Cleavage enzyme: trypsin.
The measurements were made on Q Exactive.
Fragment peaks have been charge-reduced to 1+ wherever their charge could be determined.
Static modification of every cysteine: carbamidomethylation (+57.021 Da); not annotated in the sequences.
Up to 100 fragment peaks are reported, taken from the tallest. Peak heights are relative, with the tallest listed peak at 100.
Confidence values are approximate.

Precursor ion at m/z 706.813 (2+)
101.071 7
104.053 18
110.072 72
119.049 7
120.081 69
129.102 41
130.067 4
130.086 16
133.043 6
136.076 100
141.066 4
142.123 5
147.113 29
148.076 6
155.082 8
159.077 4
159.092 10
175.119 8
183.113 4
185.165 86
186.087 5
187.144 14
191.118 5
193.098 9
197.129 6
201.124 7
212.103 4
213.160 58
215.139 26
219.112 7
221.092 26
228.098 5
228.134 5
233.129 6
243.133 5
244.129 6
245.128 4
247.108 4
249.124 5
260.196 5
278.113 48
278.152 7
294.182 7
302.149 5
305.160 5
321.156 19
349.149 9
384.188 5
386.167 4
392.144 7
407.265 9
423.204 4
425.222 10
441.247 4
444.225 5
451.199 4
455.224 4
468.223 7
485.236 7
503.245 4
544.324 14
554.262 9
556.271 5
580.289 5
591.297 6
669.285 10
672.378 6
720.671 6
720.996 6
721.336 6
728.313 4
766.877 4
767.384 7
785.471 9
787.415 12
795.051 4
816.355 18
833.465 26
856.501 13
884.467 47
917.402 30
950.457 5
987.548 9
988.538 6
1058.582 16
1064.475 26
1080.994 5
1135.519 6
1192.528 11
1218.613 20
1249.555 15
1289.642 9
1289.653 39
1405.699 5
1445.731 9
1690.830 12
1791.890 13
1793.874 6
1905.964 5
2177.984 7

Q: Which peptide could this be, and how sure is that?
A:
#1 YGGAFTFDEFMK (prob. 99%)

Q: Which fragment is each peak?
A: 104.05 [immonium M], 120.08 [immonium F], 129.10 [y1-H2O], 130.09 [y1-NH3], 136.08 [immonium Y], 147.11 [y1], 186.09 [int. GGA], 193.10 [a2], 221.09 [b2], 278.11 [b3], 278.15 [y2], 321.16 [a4], 349.15 [b4], 392.14 [int. FDE], 425.22 [y3], 554.26 [y4], 669.29 [y5], 816.36 [y6], 917.40 [y7], 1064.48 [y8], 1135.52 [y9], 1192.53 [y10], 1249.56 [y11]

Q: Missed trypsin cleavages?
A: No.

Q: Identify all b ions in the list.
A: b2, b3 and b4.